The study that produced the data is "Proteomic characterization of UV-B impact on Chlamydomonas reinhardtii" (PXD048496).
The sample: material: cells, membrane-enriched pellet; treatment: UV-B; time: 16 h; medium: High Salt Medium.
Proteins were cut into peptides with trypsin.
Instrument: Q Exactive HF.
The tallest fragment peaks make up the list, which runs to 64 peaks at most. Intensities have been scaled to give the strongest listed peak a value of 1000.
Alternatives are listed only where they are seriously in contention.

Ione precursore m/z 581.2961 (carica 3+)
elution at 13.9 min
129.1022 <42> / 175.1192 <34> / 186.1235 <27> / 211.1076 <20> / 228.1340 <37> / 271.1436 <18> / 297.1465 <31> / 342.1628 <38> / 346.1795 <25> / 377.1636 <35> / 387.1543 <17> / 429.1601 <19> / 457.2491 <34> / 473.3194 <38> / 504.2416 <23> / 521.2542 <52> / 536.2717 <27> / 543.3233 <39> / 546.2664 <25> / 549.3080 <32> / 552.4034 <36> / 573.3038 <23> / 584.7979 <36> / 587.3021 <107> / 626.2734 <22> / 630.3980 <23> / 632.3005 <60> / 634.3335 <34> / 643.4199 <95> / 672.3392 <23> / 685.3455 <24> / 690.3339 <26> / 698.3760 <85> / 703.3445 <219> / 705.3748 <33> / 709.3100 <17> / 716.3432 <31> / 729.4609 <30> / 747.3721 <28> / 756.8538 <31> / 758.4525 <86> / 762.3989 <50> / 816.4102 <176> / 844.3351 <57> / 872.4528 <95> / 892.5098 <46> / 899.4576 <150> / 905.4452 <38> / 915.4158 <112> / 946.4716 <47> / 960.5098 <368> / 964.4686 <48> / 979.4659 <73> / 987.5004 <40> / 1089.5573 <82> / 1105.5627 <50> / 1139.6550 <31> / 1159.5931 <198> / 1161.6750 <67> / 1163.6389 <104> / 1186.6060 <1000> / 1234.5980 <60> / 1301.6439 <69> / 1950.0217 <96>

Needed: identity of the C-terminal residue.
R (arginine).

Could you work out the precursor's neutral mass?
Result 1740.866 Da; calc: (m/z − 1.00728) × 3.

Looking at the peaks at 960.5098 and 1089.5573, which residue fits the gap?
The separation is 129.0475, consistent with glutamate (E) at residue mass 129.0426.

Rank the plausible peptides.
* VQNVDPESDDGLAVKR | 99%

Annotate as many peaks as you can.
175.1192 is y1+ | 211.1076 is b2-NH3+ | 228.1340 is b2+ | 429.1601 is DPES internal | 473.3194 is y4+ | 536.2717 is y10-H2O++ | 584.7979 is y11-H2O++ | 643.4199 is y6+ | 758.4525 is y7+ | 960.5098 is y9+ | 1089.5573 is y10+ | 1186.6060 is y11+ | 1301.6439 is y12+

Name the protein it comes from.
Mitochondrial NADH:ubiquinone oxidoreductase 19 kDa subunit (CHLRE_02g100200v5, Q6QAY1), residues 115 to 130.

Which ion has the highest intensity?
Ion: y11+. m/z: 1186.6060. Corresponds to the last 11 residues (PESDDGLAVKR), charge 1+.

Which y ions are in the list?
y1, y4, y6, y7, y9, y10, y11 and y12.